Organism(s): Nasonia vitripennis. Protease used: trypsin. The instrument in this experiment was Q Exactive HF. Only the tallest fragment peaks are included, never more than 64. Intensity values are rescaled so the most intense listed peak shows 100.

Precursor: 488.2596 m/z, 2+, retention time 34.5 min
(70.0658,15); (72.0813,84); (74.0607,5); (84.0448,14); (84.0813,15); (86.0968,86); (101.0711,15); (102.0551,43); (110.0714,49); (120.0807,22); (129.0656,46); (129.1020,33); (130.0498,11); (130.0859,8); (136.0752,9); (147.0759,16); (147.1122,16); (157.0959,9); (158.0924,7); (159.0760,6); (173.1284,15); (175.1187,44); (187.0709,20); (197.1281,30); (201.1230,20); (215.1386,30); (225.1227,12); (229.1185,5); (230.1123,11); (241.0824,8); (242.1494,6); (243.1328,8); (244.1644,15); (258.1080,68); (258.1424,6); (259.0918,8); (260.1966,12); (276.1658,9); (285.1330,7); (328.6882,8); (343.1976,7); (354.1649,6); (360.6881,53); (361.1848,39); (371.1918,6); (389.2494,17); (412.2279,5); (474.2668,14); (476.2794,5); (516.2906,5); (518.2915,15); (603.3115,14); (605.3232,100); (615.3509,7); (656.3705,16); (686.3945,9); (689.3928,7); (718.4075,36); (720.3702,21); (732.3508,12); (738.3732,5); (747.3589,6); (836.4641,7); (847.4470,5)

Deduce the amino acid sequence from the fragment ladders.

With a charge of 2+, the precursor at m/z 488.2596 amounts to 974.505 Da as a neutral molecule.

Here is the y series, read from the C-terminus and starting from water plus a proton (19.018):
y1 175.1187: +156.1009 = R
y2 276.1658: +101.0471 = T
y3 389.2494: +113.0836 = L/I
y4 518.2915: +129.0421 = E
y5 605.3232: +87.0317 = S
y6 718.4075: +113.0843 = L/I
y7 847.4470: +129.0395 = E
Difference between MH+ and the last y ion: 128.06 = possibly Q, or A + G

b ladder, starting at 1.007 for a proton, read from the N-terminus:
b? 129.0656: +128.0583 = possibly Q, or A + G
b? 258.1080: +129.0424 = E
b? 371.1918: +113.0838 = L/I

From these steps alone: [gap 128.0583]ELSELTR. I and L are not distinguished.

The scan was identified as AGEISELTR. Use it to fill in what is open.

Gap 128.0583 -> AG (128.059)
Peptide mass: 974.503 Da (calculated).

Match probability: 99%
Fragment matches: 605.3232 is y5, 86.0968 is Imm-L/I, 258.1080 is b3, 129.0656 is b2, 175.1187 is y1, 102.0551 is Imm-E, 718.4075 is y6, 389.2494 is y3, 518.2915 is y4, 101.0711 is a2, 84.0448 is Imm-E-H2O, 230.1123 is a3, 276.1658 is y2, 343.1976 is a4, 158.0924 is y1-NH3, 371.1918 is b4, 847.4470 is y7, 74.0607 is Imm-T
Further peaks fit a co-eluting peptide: ELEELGER (2+, m/z 487.74): 243.1328 is b2, 361.1848 is y3, 474.2668 is y4, 603.3115 is y5, 732.3508 is y6